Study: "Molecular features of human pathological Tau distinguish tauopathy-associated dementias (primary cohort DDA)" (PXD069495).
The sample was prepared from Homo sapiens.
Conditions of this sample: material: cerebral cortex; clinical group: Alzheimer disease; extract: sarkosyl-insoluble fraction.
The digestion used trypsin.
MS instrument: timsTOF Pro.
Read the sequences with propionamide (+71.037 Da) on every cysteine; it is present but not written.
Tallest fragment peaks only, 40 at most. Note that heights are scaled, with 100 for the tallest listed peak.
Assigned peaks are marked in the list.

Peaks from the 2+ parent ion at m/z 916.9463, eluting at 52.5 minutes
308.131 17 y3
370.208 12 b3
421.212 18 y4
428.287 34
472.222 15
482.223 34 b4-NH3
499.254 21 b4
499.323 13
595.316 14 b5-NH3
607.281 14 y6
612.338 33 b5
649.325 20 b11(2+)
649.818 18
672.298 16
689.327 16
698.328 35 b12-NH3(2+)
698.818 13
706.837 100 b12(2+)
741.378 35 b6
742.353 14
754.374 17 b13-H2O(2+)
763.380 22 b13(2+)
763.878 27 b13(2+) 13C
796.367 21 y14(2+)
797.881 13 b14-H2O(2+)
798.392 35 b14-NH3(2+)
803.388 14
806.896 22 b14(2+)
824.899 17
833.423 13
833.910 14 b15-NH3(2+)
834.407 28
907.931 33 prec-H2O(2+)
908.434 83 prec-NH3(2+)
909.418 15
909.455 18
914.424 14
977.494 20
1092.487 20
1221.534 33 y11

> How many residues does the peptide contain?
It contains 16 residues.

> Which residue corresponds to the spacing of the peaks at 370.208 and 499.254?
The gap is 129.046, which matches glutamate (E), residue mass 129.043.

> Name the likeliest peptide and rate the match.
1. QLQELEDKQNADISAM [firm, 99%]

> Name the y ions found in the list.
y3, y4, y6, y11 and y14.